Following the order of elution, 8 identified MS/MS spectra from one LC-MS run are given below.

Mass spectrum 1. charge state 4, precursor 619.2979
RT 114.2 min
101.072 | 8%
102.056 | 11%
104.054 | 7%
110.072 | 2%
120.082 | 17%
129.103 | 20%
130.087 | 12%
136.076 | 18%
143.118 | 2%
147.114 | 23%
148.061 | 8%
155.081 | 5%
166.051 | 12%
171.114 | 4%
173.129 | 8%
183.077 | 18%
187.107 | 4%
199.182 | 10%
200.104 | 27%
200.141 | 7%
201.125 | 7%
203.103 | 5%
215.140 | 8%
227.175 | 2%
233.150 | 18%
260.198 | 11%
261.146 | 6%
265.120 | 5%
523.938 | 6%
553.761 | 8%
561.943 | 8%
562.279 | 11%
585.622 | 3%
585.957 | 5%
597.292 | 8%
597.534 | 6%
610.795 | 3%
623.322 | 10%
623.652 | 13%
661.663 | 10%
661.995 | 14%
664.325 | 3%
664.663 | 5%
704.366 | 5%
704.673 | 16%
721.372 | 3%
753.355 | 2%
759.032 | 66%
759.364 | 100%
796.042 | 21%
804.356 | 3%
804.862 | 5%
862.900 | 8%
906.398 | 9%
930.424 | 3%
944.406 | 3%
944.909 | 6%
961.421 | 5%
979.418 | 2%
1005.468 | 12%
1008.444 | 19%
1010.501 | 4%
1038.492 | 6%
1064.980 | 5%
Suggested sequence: AQYEDIAN(deam)RSRAEAESMYQIK
Confidence in the match: probable, 85%
Next best: AQYEDIANRSRAEAESMYQ(deam)IK [unlikely, 10%]
Localization is not certain.
Elemental formula: C104H164N30O38S
Monoisotopic mass: 2473.1544 Da
Precursor mass error: +3.3 ppm
Intensity explained: 60%
What each peak is (first sequence):
m/z 101.072: imm(Q)
m/z 102.056: imm(E)
m/z 104.054: imm(M)
m/z 129.103: y1-H2O
m/z 130.087: y1-NH3
m/z 136.076: imm(Y)
m/z 147.114: y1
m/z 183.077: b2-NH3
m/z 200.104: b2
m/z 260.198: y2
m/z 561.943: y14+++
m/z 562.279: y14+++ M+1
m/z 585.622: y15+++
m/z 585.957: y15+++ M+1
m/z 623.322: y16+++
m/z 623.652: y16+++ M+1
m/z 661.663: y17+++
m/z 661.995: y17+++ M+1
m/z 704.673: y18+++
m/z 753.355: b13++
m/z 759.032: y19+++
m/z 759.364: y19+++ M+1
m/z 906.398: b8

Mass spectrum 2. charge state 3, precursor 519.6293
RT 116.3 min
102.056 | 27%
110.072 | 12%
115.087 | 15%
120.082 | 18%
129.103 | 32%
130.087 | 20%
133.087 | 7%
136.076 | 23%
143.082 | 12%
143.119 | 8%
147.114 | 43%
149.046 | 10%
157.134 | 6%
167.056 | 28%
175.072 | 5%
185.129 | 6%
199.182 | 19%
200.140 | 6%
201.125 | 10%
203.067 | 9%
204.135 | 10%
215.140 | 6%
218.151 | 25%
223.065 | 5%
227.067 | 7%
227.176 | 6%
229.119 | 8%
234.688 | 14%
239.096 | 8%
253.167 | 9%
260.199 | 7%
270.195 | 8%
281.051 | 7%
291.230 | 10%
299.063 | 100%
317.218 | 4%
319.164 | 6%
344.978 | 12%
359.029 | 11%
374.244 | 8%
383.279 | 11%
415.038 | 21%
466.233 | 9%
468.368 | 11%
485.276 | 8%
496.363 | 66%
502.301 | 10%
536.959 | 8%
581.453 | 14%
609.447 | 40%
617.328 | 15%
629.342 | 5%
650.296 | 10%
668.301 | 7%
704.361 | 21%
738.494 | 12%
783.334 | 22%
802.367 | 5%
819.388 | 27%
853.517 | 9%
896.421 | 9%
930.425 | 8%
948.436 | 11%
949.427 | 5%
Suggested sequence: LRILIEDSDQNLK
Confidence in the match: confident, 99%
Elemental formula: C67H117N19O23
Monoisotopic mass: 1555.8570 Da
Precursor mass error: +5.8 ppm
Intensity explained: 45%
What each peak is:
m/z 102.056: imm(E)
m/z 129.103: y1-H2O
m/z 130.087: y1-NH3
m/z 147.114: y1
m/z 253.167: b2-NH3
m/z 260.199: y2
m/z 270.195: b2
m/z 374.244: y3
m/z 383.279: b3
m/z 468.368: a4
m/z 485.276: y4-NH3
m/z 496.363: b4
m/z 502.301: y4
m/z 581.453: a5
m/z 609.447: b5
m/z 617.328: y5
m/z 704.361: y6
m/z 738.494: b6
m/z 802.367: y7-NH3
m/z 819.388: y7
m/z 853.517: b7
m/z 930.425: y8-H2O
m/z 948.436: y8

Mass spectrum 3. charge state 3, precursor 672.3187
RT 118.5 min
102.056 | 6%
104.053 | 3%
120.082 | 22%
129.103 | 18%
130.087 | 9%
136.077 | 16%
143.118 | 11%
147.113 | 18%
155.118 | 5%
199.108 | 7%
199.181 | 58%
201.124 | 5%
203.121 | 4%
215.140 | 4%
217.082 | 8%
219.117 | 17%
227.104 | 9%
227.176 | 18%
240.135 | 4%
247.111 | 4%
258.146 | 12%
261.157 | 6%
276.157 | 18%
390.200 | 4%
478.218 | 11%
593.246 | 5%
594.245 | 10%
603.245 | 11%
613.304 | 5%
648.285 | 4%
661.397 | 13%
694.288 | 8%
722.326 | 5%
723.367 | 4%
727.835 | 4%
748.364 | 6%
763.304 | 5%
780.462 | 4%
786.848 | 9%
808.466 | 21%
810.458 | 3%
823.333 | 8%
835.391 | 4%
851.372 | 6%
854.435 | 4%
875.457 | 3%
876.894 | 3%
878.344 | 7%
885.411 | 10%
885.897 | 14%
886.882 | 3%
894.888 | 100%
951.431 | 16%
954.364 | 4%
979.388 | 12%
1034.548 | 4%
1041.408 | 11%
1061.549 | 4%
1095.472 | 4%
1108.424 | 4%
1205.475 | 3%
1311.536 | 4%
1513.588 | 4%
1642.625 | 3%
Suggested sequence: LLSEERFVSMETDSDEK
Confidence in the match: confident, 99%
Elemental formula: C84H135N21O34S
Monoisotopic mass: 2013.9201 Da
Precursor mass error: +7.0 ppm
Intensity explained: 59%
What each peak is:
m/z 102.056: imm(E)
m/z 104.053: imm(M)
m/z 120.082: imm(F)
m/z 129.103: y1-H2O
m/z 130.087: y1-NH3
m/z 147.113: y1
m/z 199.181: a2
m/z 201.124: int(LS)
m/z 217.082: int(SE)
m/z 227.176: b2
m/z 258.146: y2-H2O
m/z 276.157: y2
m/z 478.218: y4
m/z 593.246: y5
m/z 694.288: y6
m/z 722.326: y12++
m/z 786.848: y13++
m/z 823.333: y7
m/z 851.372: y14++
m/z 875.457: b7
m/z 894.888: y15++
m/z 951.431: y16++
m/z 954.364: y8
m/z 1041.408: y9

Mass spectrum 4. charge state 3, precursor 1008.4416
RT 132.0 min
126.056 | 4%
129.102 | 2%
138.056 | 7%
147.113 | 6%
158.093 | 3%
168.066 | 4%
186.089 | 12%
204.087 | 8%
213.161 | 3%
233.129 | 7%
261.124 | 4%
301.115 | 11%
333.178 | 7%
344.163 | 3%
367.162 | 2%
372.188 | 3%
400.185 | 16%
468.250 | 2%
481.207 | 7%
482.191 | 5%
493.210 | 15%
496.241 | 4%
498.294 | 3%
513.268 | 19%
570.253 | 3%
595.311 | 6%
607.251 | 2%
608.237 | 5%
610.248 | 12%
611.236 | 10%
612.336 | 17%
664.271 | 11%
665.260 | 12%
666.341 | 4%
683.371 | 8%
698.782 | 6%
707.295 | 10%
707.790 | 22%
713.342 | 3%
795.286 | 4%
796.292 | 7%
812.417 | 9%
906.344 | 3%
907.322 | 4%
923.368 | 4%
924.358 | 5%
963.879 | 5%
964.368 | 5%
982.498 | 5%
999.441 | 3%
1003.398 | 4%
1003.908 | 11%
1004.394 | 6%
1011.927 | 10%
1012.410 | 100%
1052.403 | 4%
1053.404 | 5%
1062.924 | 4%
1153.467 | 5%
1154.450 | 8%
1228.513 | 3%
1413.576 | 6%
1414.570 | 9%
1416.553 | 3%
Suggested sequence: NADVLVAESTPPGNDEPYTEQMGN(deam)C(cam)GEK
Confidence in the match: confident, 98%
Elemental formula: C124H191N33O51S2
Monoisotopic mass: 3022.2808 Da
Precursor mass error: +7.3 ppm
Intensity explained: 73%
What each peak is:
m/z 129.102: y1-H2O
m/z 147.113: y1
m/z 158.093: a2
m/z 186.089: b2
m/z 213.161: int(VL)
m/z 233.129: int(PY-CO)
m/z 261.124: int(PY)
m/z 301.115: b3
m/z 333.178: y3
m/z 372.188: a4
m/z 400.185: b4
m/z 481.207: int(PPGND)
m/z 493.210: y4
m/z 496.241: b5-NH3
m/z 513.268: b5
m/z 595.311: b6-NH3
m/z 608.237: y5
m/z 610.248: int(PPGNDE)
m/z 612.336: b6
m/z 665.260: y6
m/z 666.341: b7-NH3
m/z 683.371: b7
m/z 698.782: y12-H2O++
m/z 707.790: y12++
m/z 796.292: y7
m/z 812.417: b8
m/z 906.344: y8-H2O
m/z 907.322: y8-NH3
m/z 924.358: y8
m/z 963.879: y17++
m/z 982.498: b10-H2O
m/z 1003.398: y18-H2O++
m/z 1012.410: y18++
m/z 1053.404: y9
m/z 1062.924: y19++
m/z 1154.450: y10
m/z 1414.570: y12

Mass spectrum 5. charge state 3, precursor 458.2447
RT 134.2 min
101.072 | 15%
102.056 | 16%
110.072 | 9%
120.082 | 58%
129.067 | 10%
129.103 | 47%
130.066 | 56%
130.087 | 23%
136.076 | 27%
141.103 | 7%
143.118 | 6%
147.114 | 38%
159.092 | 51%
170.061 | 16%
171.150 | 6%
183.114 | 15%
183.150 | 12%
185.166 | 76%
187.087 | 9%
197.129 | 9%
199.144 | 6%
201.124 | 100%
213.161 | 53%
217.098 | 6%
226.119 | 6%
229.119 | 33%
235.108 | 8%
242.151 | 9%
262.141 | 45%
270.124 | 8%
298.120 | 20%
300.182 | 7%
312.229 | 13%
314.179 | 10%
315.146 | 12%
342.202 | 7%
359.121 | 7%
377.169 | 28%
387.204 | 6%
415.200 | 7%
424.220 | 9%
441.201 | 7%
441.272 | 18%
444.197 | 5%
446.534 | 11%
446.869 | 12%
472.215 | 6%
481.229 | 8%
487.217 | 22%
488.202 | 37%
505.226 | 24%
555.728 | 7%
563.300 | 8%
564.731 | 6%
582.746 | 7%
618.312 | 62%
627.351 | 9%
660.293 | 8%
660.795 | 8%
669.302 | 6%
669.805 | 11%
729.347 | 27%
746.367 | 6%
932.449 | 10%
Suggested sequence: LVVEWQLQDDK
Confidence in the match: confident, 99%
Elemental formula: C62H97N15O20
Monoisotopic mass: 1371.7034 Da
Precursor mass error: +6.4 ppm
Intensity explained: 65%
What each peak is:
m/z 101.072: imm(Q)
m/z 102.056: imm(E)
m/z 129.103: y1-H2O
m/z 130.087: y1-NH3
m/z 147.114: y1
m/z 159.092: imm(W)
m/z 171.150: int(VV-CO)
m/z 185.166: a2
m/z 199.144: int(VV)
m/z 201.124: int(VE-CO)
m/z 213.161: b2
m/z 229.119: int(VE)
m/z 242.151: int(QL)
m/z 262.141: y2
m/z 312.229: b3
m/z 315.146: int(WQ)
m/z 359.121: int(QDD)
m/z 377.169: y3
m/z 415.200: int(VEW)
m/z 441.272: b4
m/z 487.217: y4-H2O
m/z 488.202: y4-NH3
m/z 505.226: y4
m/z 618.312: y5
m/z 627.351: b5
m/z 729.347: y6-NH3
m/z 746.367: y6
m/z 932.449: y7

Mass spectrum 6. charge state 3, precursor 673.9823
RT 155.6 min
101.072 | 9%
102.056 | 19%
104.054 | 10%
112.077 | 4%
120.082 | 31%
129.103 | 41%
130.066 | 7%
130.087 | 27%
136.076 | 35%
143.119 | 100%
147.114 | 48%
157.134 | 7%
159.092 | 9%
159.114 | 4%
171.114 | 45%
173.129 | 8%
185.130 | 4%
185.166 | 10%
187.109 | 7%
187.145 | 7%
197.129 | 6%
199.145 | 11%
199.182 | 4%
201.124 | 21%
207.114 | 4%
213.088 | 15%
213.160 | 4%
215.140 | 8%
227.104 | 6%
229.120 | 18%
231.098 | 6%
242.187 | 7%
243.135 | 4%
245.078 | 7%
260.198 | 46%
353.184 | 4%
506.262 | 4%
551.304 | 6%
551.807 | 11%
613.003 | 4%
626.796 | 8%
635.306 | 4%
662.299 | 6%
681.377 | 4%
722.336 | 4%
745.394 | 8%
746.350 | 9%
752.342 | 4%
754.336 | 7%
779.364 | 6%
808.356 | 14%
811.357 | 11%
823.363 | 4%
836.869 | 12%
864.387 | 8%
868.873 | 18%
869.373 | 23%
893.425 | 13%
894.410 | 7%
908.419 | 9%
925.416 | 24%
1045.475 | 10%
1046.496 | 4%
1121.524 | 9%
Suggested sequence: AVLDNSDLM(ox)HC(cam)LEMDIK
Confidence in the match: confident, 99%
Elemental formula: C83H138N22O30S3
Monoisotopic mass: 2018.9111 Da
Precursor mass error: +6.9 ppm
Intensity explained: 64%
What each peak is:
m/z 102.056: imm(E)
m/z 104.054: imm(M)
m/z 129.103: y1-H2O
m/z 130.087: y1-NH3
m/z 143.119: a2
m/z 147.114: y1
m/z 171.114: b2
m/z 185.166: int(VL-CO)
m/z 201.124: int(LD-CO)
m/z 213.160: int(VL)
m/z 215.140: int(LE-CO)
m/z 229.120: int(LD)
m/z 242.187: y2-H2O
m/z 243.135: int(LE)
m/z 260.198: y2
m/z 506.262: y4
m/z 635.306: y5
m/z 722.336: y12-CH4SO++
m/z 754.336: y12++
m/z 779.364: y13-CH4SO++
m/z 811.357: y13++
m/z 823.363: b14++
m/z 836.869: y14-CH4SO++
m/z 868.873: y14++
m/z 869.373: y14++ M+1
m/z 908.419: y7
m/z 925.416: y15++
m/z 1045.475: y8

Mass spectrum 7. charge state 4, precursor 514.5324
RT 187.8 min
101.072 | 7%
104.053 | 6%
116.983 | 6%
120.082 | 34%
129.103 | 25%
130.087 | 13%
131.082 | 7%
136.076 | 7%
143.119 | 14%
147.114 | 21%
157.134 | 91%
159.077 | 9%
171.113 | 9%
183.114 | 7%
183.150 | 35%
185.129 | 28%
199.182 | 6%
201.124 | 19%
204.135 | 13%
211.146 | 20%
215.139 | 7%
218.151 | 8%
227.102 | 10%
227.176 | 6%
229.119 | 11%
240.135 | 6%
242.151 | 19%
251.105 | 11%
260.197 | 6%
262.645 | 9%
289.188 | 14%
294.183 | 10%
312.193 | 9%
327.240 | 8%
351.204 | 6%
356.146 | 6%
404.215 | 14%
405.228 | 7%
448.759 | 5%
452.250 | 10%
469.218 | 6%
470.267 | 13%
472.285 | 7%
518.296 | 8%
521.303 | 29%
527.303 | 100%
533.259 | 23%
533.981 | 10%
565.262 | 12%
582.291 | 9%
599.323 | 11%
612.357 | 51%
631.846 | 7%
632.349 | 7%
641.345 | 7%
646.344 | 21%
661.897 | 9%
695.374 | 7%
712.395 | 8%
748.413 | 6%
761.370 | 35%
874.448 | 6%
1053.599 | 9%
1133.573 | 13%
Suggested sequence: ILNNSGLPITSAIDLEDAAK
Confidence in the match: confident, 99%
Elemental formula: C89H151N23O32
Monoisotopic mass: 2054.0895 Da
Precursor mass error: +5.3 ppm
Intensity explained: 30%
What each peak is:
m/z 129.103: y1-H2O
m/z 130.087: y1-NH3
m/z 147.114: y1
m/z 199.182: a2
m/z 201.124: y2-NH3
m/z 218.151: y2
m/z 227.176: b2
m/z 289.188: y3
m/z 294.183: int(PIT-H2O)
m/z 312.193: int(PIT)
m/z 404.215: y4
m/z 470.267: int(PITSA)
m/z 533.259: y5
m/z 582.291: b6-NH3
m/z 599.323: b6
m/z 646.344: y6
m/z 695.374: b7-NH3
m/z 748.413: y15-H2O++
m/z 761.370: y7
m/z 874.448: y8
m/z 1133.573: y11

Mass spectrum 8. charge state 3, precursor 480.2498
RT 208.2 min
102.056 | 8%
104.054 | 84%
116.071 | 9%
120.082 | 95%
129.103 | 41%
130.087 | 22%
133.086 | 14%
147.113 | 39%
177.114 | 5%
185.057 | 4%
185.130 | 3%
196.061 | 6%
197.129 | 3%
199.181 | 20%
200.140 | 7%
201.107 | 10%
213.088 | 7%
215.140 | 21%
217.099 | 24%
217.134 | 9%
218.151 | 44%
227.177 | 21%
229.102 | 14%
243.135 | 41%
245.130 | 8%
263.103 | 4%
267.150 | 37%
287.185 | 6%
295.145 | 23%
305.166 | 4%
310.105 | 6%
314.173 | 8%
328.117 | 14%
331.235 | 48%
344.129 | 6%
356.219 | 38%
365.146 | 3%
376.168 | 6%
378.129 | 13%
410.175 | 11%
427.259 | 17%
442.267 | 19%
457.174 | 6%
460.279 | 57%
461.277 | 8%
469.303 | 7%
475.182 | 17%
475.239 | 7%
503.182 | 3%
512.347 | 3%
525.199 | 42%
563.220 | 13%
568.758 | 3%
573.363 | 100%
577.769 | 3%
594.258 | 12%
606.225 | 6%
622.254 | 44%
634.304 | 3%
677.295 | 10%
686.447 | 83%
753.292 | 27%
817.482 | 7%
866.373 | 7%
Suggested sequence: FFDDPMLLELAK
Confidence in the match: confident, 99%
Elemental formula: C68H103N13O19S
Monoisotopic mass: 1437.7214 Da
Precursor mass error: +4.3 ppm
Intensity explained: 87%
What each peak is:
m/z 102.056: imm(E)
m/z 104.054: imm(M)
m/z 120.082: imm(F)
m/z 129.103: y1-H2O
m/z 130.087: y1-NH3
m/z 147.113: y1
m/z 185.130: int(LA)
m/z 199.181: int(LL-CO)
m/z 200.140: y2-H2O
m/z 201.107: int(PM-CO)
m/z 213.088: int(DP)
m/z 215.140: int(LE-CO)
m/z 218.151: y2
m/z 227.177: int(LL)
m/z 229.102: int(PM)
m/z 243.135: int(LE)
m/z 263.103: int(FD)
m/z 267.150: a2
m/z 287.185: y5++
m/z 295.145: b2
m/z 314.173: int(ELA)
m/z 328.117: int(DDP)
m/z 331.235: y3
m/z 344.129: int(DPM)
m/z 356.219: int(LLE)
m/z 378.129: int(FDD)
m/z 410.175: b3
m/z 427.259: int(LELA)
m/z 442.267: y4-H2O
m/z 460.279: y4
m/z 469.303: int(LLEL)
m/z 475.182: int(FDDP)
m/z 525.199: b4
m/z 573.363: y5
m/z 594.258: a5
m/z 622.254: b5
m/z 686.447: y6
m/z 753.292: b6
m/z 817.482: y7
m/z 866.373: b7

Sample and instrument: The sample under study is from Homo sapiens. Conditions of this sample: material: colorectal tissue, microdissected cells (FFPE); clinical group: adenoma. The protease used was trypsin. Fragmentation = HCD.